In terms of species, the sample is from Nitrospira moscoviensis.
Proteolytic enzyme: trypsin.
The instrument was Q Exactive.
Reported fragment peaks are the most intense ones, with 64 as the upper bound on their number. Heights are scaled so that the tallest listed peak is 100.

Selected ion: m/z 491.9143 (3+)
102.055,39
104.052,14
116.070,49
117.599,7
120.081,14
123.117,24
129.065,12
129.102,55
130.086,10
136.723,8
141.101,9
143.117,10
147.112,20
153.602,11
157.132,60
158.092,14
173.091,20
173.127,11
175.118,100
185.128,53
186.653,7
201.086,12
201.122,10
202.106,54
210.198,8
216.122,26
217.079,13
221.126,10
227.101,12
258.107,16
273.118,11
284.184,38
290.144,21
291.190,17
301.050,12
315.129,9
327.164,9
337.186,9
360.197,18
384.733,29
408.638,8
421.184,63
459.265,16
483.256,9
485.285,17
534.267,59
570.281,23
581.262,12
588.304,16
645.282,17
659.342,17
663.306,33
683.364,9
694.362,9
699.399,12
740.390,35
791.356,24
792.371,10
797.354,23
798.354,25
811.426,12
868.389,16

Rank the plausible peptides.
KPEGGTLGAELMDR (prob. 0.99)

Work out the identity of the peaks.
102.055 imm E, 104.052 imm M, 158.092 y1-NH3, 175.118 y1, 258.107 internal-GAE, 273.118 y2-NH3, 290.144 y2, 337.186 b3-H2O, 421.184 y3, 534.267 y4, 570.281 b6, 663.306 y5, 683.364 b7, 740.390 b8, 811.426 b9

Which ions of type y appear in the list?
y1, y2, y3, y4 and y5.

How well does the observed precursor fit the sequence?
The m/z calculates to 491.9171, so the error is -5.6 ppm.